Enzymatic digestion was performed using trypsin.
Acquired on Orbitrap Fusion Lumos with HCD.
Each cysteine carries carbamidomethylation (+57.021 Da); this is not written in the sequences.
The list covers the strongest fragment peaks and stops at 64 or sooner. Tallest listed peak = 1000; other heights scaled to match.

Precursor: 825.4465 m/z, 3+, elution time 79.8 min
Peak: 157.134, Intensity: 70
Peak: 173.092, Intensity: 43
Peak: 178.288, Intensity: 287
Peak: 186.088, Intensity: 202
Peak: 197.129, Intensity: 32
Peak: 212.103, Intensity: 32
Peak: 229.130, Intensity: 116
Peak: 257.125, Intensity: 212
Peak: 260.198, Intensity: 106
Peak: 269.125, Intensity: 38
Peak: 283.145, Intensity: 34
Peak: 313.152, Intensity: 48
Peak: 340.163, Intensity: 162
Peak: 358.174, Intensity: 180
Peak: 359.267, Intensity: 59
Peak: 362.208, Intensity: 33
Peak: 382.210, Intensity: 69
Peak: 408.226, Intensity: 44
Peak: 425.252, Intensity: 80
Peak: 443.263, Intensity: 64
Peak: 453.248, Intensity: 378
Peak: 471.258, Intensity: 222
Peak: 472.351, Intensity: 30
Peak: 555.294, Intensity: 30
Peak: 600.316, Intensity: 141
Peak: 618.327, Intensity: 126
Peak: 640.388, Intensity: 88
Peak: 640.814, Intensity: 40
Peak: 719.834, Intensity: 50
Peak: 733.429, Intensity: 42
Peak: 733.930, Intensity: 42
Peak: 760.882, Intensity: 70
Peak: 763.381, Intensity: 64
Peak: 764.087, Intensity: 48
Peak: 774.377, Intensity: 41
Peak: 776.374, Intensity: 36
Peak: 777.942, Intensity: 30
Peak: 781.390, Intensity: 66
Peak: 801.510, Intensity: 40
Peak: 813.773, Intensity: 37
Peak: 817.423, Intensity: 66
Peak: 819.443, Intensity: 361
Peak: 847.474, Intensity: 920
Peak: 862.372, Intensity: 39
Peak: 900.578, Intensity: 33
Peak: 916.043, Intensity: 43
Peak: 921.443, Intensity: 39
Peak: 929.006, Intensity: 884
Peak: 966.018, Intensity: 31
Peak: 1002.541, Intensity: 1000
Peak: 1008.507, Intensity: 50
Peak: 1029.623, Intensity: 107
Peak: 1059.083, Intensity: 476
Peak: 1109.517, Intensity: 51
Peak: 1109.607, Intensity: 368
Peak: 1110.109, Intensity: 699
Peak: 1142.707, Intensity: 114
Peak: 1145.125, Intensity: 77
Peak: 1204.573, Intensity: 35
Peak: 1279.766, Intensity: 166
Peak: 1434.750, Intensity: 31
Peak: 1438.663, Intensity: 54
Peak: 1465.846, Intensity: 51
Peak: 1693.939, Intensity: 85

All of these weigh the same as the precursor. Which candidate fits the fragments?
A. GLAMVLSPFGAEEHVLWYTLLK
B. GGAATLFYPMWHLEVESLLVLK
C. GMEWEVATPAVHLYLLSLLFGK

B.

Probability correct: 99%
Ion assignments: y16++ = 1002.541 | y14++ = 847.474 | y15++ = 929.006 | y18++ 13C = 1110.109 | y17++ = 1059.083 | b6-H2O+ = 453.248 | y18++ = 1109.607 | parent-H2O+++ = 819.443 | b6+ = 471.258 | b4+ = 257.125 | b3+ = 186.088 | b5+ = 358.174 | y11+ = 1279.766 | b5-H2O+ = 340.163 | b7-H2O+ = 600.316 | b7+ = 618.327 | a4+ = 229.130 | y10+ = 1142.707 | y9+ = 1029.623 | y2+ = 260.198 | y11++ = 640.388 | y14+ = 1693.939 | y19++ = 1145.125 | b8+ = 781.390 | a6+ = 443.263 | b8-H2O+ = 763.381 | y3+ = 359.267 | y12+ = 1465.846 | internal-AT = 173.092 | y12++ 13C = 733.930 | y12++ = 733.429 | y7+ = 801.510 | y8+ = 900.578 | internal-TLF = 362.208 | y4+ = 472.351